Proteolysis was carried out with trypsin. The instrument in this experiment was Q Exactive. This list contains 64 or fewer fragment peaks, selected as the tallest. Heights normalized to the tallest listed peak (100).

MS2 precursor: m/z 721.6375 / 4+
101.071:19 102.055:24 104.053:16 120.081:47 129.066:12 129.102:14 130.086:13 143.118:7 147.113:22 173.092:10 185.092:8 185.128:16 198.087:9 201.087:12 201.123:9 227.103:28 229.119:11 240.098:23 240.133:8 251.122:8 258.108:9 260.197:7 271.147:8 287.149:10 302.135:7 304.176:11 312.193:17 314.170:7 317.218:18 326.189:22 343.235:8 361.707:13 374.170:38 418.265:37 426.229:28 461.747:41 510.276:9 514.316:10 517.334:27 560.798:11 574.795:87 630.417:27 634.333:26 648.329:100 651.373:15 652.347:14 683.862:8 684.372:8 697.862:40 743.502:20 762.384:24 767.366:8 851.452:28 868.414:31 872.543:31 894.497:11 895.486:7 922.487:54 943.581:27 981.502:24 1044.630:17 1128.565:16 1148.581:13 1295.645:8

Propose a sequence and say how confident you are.
FRPIHAEAPEFVEQSTTAEILVTGIK
Estimated probability: 99%

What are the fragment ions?
648.329 (b11^2) | 574.795 (b10^2) | 922.487 (b8) | 120.081 (immonium F) | 461.747 (b8^2) | 697.862 (b12^2) | 374.170 (int. PEF) | 418.265 (y4) | 872.543 (y8) | 426.229 (b7^2) | 227.103 (int. PE) | 851.452 (b7) | 630.417 (y6) | 517.334 (y5) | 943.581 (y9) | 102.055 (immonium E) | 762.384 (b13^2) | 240.098 (int. EQ-H2O) | 147.113 (y1) | 326.189 (b5^2) | 743.502 (y7) | 101.071 (immonium Q) | 317.218 (y3) | 1044.630 (y10) | 651.373 (b5) | 129.102 (y1-H2O) | 130.086 (y1-NH3) | 361.707 (b6^2) | 1148.581 (b10) | 201.087 (int. AE) | 894.497 (a8) | 304.176 (b2) | 229.119 (int. VE) | 287.149 (b2-NH3) | 173.092 (int. TA) | 514.316 (b4) | 510.276 (b9^2) | 201.123 (y4-NH3^2) | 258.108 (int. EQ) | 1295.645 (b11) | 314.170 (int. AEI) | 260.197 (y2) | 302.135 (int. TAE)